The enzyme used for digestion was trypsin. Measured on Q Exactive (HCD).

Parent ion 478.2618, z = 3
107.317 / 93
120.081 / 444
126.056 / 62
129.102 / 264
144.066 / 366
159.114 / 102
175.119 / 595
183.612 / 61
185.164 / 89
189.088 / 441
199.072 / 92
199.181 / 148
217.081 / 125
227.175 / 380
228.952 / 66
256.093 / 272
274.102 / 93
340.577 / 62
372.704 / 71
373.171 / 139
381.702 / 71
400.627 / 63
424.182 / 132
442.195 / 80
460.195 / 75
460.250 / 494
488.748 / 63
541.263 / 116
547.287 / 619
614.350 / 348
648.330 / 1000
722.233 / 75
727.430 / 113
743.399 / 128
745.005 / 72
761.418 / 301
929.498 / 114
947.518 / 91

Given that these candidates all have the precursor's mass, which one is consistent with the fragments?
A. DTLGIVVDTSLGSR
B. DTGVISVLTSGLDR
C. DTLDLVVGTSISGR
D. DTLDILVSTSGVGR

Best fit: B

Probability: 0.99
Assigned peaks: 648.330 y6, 547.287 y5, 175.119 y1, 460.250 y4, 189.088 a2, 761.418 y7, 256.093 b3-H2O, 373.171 b4, 743.399 y7-H2O, 217.081 b2, 929.498 y9-H2O, 274.102 b3, 199.072 b2-H2O, 947.518 y9, 372.704 y7-NH3++